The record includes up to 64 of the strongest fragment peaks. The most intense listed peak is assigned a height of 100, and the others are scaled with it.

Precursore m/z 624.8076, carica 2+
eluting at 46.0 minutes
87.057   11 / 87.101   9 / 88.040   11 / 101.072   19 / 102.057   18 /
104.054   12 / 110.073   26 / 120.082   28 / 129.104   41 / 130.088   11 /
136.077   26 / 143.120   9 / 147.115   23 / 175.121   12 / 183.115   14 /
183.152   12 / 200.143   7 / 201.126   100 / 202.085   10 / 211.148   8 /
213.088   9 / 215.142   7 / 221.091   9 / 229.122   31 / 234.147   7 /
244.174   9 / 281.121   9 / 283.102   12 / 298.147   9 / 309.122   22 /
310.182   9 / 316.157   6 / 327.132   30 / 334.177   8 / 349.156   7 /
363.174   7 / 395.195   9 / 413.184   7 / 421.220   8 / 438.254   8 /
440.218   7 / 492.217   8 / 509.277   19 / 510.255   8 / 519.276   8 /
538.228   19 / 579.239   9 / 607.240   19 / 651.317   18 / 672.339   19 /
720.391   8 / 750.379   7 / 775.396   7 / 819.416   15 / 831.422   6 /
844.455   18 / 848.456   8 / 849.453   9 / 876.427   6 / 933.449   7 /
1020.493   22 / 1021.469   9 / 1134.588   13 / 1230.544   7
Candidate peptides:
* DLSNFYAQYK	99%
Modifications: none
Elemental formula: C58H81N13O18
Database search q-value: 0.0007
Fragment annotation:
| m/z | ion |
|---|---|
| 87.057 | imm N |
| 88.040 | a1 |
| 101.072 | imm Q |
| 120.082 | imm F |
| 129.104 | y1-H2O |
| 130.088 | y1-NH3 |
| 136.077 | imm Y |
| 147.115 | y1 |
| 201.126 | a2 |
| 229.122 | b2 |
| 298.147 | b3-H2O |
| 310.182 | y2 |
| 316.157 | b3 |
| 349.156 | int. SNF |
| 363.174 | int. YAQ |
| 421.220 | y3-NH3 |
| 509.277 | y4 |
| 672.339 | y5 |
| 819.416 | y6 |
| 933.449 | y7 |
| 1020.493 | y8 |

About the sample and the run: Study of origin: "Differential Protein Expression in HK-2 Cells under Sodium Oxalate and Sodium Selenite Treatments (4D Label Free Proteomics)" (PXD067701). Biological source: Homo sapiens. Human proximal tubular HK-2 cells were exposed to sodium oxalate (with sodium selenite also studied) to investigate oxalate-induced injury and ferroptosis by label-free proteomics. These runs hold untreated HK-2 cells and sodium oxalate-treated cells, three replicates each. Sample conditions: strain: HK-2; material: cells. Digestion enzyme: trypsin. Measured on Q Exactive (HCD).